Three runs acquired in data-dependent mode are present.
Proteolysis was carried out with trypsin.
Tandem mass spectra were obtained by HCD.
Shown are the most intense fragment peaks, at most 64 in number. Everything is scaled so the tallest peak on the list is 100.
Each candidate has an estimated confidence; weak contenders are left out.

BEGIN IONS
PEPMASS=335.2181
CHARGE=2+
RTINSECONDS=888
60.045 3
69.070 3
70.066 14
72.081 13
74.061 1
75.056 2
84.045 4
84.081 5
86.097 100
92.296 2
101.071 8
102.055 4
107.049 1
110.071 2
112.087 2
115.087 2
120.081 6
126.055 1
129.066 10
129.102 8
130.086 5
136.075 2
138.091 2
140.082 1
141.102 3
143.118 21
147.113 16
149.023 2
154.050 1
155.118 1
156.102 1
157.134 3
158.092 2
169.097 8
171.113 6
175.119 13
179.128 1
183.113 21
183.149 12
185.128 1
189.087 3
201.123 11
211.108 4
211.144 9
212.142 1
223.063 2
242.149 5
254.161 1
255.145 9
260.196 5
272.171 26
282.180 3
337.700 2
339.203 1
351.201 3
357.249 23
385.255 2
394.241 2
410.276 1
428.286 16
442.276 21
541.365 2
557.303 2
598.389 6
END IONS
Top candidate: AGIAPIK (confident)
Chemical formula: C31H56N8O8; Calculated monoisotopic mass: 668.4221 Da; Cleavages seen: 6 of 6; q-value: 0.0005; Residues the ladder does not order: none
Assigned peaks: 70.066 immonium P, 84.081 immonium K-NH3, 86.097 immonium L/I, 101.071 a2, 129.066 b2, 129.102 y1-H2O, 130.086 y1-NH3, 141.102 int AP-CO, 143.118 int GI-CO, 147.113 y1, 157.134 int IA-CO, 169.097 int AP, 171.113 int GI, 183.149 int PI-CO, 185.128 int IA, 211.144 int PI, 242.149 b3, 260.196 y2, 282.180 int IAP, 339.203 int GIAP, 357.249 y3, 410.276 y4-H2O, 428.286 y4, 541.365 y5, 598.389 y6